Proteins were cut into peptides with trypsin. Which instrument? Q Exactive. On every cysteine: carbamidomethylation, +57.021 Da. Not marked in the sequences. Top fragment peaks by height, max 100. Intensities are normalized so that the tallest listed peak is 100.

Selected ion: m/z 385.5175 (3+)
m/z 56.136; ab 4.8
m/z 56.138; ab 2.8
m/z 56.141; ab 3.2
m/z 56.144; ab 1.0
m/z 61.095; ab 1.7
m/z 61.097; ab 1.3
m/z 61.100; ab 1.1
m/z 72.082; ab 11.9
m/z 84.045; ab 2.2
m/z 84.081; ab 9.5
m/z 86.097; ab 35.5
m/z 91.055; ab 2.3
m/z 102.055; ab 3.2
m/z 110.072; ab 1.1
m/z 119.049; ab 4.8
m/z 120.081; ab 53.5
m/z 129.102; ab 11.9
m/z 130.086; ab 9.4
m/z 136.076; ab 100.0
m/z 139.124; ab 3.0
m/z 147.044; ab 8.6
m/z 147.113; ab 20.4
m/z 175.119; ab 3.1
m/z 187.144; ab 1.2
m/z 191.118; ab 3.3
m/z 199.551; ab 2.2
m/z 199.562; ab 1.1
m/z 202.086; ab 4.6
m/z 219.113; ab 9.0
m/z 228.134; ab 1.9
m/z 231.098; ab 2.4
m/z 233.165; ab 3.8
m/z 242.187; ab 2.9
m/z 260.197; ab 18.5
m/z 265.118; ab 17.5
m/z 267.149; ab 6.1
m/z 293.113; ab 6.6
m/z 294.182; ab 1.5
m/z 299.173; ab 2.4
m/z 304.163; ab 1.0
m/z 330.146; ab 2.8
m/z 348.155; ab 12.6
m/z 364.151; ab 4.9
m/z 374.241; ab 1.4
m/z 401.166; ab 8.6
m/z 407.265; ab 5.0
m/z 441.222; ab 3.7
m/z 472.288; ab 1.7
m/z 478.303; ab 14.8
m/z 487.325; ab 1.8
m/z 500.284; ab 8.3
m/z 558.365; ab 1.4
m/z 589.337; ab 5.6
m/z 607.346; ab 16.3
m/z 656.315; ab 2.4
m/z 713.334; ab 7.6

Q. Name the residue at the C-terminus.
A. Arginine, R.

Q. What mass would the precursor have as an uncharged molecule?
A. Take the m/z, subtract 1.00728, multiply what remains by 3, and you get 1153.531 Da.

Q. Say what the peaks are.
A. y1 +R at 175.119, y2 +E at 304.163, y3 +H at 441.222, y5 +SQ at 656.315, y6 +G at 713.334, a2 at 267.149, Imm-E-H2O at 84.045, Imm-E at 102.055, Imm-H at 110.072, Imm-F at 120.081

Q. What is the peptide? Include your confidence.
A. FFFGSQHER, probability 99%
Another precursor seems to contribute: LRTEVALNIK (3+), giving y1 at 147.113, y2 at 260.197, y3 at 374.241, y4 at 487.325, b4 at 500.284, y5 at 558.365